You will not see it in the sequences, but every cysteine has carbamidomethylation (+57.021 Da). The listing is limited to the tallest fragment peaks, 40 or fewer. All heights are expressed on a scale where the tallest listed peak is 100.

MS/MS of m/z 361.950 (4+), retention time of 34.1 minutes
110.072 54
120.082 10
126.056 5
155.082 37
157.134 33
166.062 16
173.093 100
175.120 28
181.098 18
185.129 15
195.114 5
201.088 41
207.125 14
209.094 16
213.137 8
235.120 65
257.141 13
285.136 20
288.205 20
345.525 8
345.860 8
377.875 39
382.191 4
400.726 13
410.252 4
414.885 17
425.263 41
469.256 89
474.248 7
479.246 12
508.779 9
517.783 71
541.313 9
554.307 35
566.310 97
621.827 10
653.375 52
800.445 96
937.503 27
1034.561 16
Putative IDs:
#1 LAEPPHFVEHIR	0.99
Chemical formula: C67H101N19O17; Backbone bonds with an ion: 10 of 11; Observed mass: 1443.771 Da; Stretches of unproven order: L1-A2
Labelled peaks: 173.093 int AE-28; 566.310 y9(2+); 800.445 y6; 469.256 y7(2+); 517.783 y8(2+); 235.120 int PH; 110.072 imm. H; 653.375 y5; 425.263 y3; 201.088 int AE; 377.875 y9(3+); 554.307 y4; 157.134 a2; 175.120 y1; 937.503 y7; 288.205 y2; 285.136 int HF; 1034.561 y8; 185.129 b2; 207.125 int PH-28; 400.726 y6(2+); 257.141 int HF-28; 479.246 int PPHF; 120.082 imm. F; 621.827 y10-18(2+); 508.779 y8-18(2+); 213.137 y3(2+); 345.860 y8(3+) iso1; 345.525 y8(3+); 195.114 int PP; 382.191 int PHF

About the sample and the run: The sample is from Homo sapiens. For these spectra the fragmentation method was HCD.